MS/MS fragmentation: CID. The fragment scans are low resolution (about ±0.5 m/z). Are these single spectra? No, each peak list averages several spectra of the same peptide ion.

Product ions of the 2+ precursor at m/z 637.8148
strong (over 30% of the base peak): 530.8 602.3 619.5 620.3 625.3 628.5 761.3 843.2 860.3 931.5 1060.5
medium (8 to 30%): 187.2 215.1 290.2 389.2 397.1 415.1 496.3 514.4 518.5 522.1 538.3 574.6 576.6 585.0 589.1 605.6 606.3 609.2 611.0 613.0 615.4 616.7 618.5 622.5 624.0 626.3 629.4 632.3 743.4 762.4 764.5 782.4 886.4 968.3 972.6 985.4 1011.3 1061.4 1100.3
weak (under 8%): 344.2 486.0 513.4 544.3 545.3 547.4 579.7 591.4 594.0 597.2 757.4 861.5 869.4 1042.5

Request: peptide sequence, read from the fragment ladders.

The uncharged mass of the precursor at m/z 637.8148 (2+) is 1273.615 Da.

From a start of water plus a proton (19.018), the y ions read from the C-terminal end:
y2 290.2: +271.2 = a gap that could be D + R
y3 389.2: +99.0 = V
y4 518.5: +129.3 = E
y5 632.3: +113.8 = N
y6 761.3: +129.0 = E
y7 860.3: +99.0 = V
y8 931.5: +71.2 = A
y9 1060.5: +129.0 = E
End of the y ladder to MH+: 214.1 = a gap that could be D + V, or L/I + T

From the N-terminus, the b series, with one proton (1.007) as its origin:
b2 215.1: +214.1 = a gap that could be D + V, or L/I + T
b3 344.2: +129.1 = E
b4 415.1: +70.9 = A
b5 514.4: +99.3 = V
b7 757.4: +243.0 = a gap that could be D + K/Q, or E + N, or G + W, or R + S
b8 886.4: +129.0 = E
b9 985.4: +99.0 = V
Delta mass, final b ion to full peptide (MH+ minus water): 271.2 = a gap that could be D + R

So far the sequence reads <214.1>EAVENEV<271.2>, with masses in place of the unread parts.

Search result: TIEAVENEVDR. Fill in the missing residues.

214.1 Da is TI, whose residues add up to 214.132.
271.2 Da is DR, whose residues add up to 271.128.
Whole peptide: calculated 1273.615 Da, measured 1273.615.

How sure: almost certain, 99%
Fragment ions: 187.2: a2+ | 215.1: b2+ | 290.2: y2+ | 344.2: b3+ | 389.2: y3+ | 397.1: b4-H2O+ | 415.1: b4+ | 496.3: b5-H2O+ | 514.4: b5+ | 518.5: y4+ | 530.8: y9++ | 625.3: b6-H2O+ | 626.3: b6-H2O+ isotope | 628.5: p-H2O++ | 632.3: y5+ | 743.4: y6-H2O+ | 757.4: b7+ | 761.3: y6+ | 762.4: y6+ isotope | 860.3: y7+ | 869.4: b8-NH3+ | 886.4: b8+ | 931.5: y8+ | 985.4: b9+ | 1042.5: y9-H2O+ | 1060.5: y9+ | 1061.4: y9+ isotope